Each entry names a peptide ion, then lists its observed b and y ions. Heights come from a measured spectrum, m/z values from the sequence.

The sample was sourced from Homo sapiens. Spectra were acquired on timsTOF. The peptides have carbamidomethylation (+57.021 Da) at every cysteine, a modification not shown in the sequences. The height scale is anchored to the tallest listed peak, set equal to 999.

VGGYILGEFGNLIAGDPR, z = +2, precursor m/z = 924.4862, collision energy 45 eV
272.172 409 y2
377.182 425 b4
490.266 399 b5
515.257 531 y5
603.350 452 b6
628.341 287 y6
660.372 345 b7
741.425 149 y7
789.414 340 b8
855.468 250 y8
912.490 999 y9
936.483 149 b9
1059.558 462 y10
1107.547 404 b11
1188.601 170 y11
1245.622 579 y12
1358.706 48 y13
1404.752 308 b14

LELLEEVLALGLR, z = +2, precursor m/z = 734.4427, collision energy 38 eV
642.430 555 y6
727.387 621 b6
741.498 389 y7
870.541 222 y8
999.583 688 y9
1225.751 999 y11

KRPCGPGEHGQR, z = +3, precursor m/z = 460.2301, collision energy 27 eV
342.165 491 y6^2+
360.199 999 y3
390.691 483 y7^2+
441.716 774 b8^2+
497.258 483 y4
499.217 425 y9^2+
538.756 791 b10^2+
547.743 891 y10^2+
599.308 183 b5
625.794 733 y11^2+
626.300 699 y5
683.322 475 y6
753.382 450 b7
780.375 608 y7
837.396 500 y8
882.425 75 b8